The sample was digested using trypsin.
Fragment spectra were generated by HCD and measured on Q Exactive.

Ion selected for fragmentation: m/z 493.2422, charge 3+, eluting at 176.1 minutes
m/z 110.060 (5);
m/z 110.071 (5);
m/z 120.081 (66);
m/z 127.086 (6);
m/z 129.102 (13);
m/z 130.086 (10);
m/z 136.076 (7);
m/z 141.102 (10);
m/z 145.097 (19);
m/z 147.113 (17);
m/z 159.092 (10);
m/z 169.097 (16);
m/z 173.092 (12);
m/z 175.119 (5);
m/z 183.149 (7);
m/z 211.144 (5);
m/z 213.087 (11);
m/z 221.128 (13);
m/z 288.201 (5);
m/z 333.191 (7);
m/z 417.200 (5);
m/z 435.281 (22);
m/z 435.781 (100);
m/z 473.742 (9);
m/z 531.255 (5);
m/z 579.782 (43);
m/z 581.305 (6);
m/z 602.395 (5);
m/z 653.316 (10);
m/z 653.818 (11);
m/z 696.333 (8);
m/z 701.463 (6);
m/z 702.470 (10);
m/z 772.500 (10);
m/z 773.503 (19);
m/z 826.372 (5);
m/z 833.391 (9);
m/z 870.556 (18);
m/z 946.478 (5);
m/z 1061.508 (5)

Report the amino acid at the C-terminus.
Lysine (K).

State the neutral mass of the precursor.
From (m/z − 1.00728) × 3 we get 1476.705 Da.

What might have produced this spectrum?
ATFPDLHDTFWK (confidence 99%)

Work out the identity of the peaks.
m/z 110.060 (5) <?>;
m/z 110.071 (5) <immonium H>;
m/z 120.081 (66) <immonium F>;
m/z 127.086 (6) <?>;
m/z 129.102 (13) <y1-H2O>;
m/z 130.086 (10) <y1-NH3>;
m/z 136.076 (7) <?>;
m/z 141.102 (10) <?>;
m/z 145.097 (19) <a2>;
m/z 147.113 (17) <y1>;
m/z 159.092 (10) <immonium W>;
m/z 169.097 (16) <?>;
m/z 173.092 (12) <b2>;
m/z 175.119 (5) <?>;
m/z 183.149 (7) <?>;
m/z 211.144 (5) <?>;
m/z 213.087 (11) <int PD>;
m/z 221.128 (13) <?>;
m/z 288.201 (5) <?>;
m/z 333.191 (7) <y2>;
m/z 417.200 (5) <y6^2>;
m/z 435.281 (22) <?>;
m/z 435.781 (100) <?>;
m/z 473.742 (9) <y7^2>;
m/z 531.255 (5) <y8^2>;
m/z 579.782 (43) <y9^2>;
m/z 581.305 (6) <y4>;
m/z 602.395 (5) <?>;
m/z 653.316 (10) <y10^2>;
m/z 653.818 (11) <y10^2+i>;
m/z 696.333 (8) <y5>;
m/z 701.463 (6) <?>;
m/z 702.470 (10) <?>;
m/z 772.500 (10) <?>;
m/z 773.503 (19) <?>;
m/z 826.372 (5) <?>;
m/z 833.391 (9) <y6>;
m/z 870.556 (18) <?>;
m/z 946.478 (5) <y7>;
m/z 1061.508 (5) <y8>

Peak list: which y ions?
y1, y2, y4, y5, y6, y7, y8, y9 and y10.

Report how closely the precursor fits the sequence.
The error is +0.7 ppm, given a calculated m/z of 493.2419.

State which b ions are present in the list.
b2.